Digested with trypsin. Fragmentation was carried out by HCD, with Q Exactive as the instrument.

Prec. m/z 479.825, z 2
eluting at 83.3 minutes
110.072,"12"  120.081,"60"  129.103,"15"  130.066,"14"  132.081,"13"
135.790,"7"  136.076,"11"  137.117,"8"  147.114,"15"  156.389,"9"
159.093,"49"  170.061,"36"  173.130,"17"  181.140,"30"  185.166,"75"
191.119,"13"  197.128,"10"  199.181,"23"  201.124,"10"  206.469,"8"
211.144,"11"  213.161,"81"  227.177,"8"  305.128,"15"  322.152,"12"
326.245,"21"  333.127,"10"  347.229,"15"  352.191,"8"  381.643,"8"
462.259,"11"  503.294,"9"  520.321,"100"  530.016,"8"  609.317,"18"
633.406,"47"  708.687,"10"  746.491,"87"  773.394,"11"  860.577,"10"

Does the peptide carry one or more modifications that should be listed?
Yes, a heavy SILAC label on R8.

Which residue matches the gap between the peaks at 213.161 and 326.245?
With a residue mass of 113.084, leucine or isoleucine (L/I) matches the gap of 113.084.

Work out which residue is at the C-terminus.
Arginine, written R.

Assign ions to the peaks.
y1	181.14
a2	185.17
internal LL-CO	199.18
internal LP	211.14
b2	213.16
internal LL	227.18
b3	326.25
y4-NH3	503.29
y4	520.32
y5	633.41
y6	746.49

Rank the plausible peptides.
VLLLPLER[Label:13C(6)]
Match confidence: 98%
Alternative assignments: none found

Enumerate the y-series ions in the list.
y1, y4, y5 and y6.

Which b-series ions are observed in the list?
b2 and b3.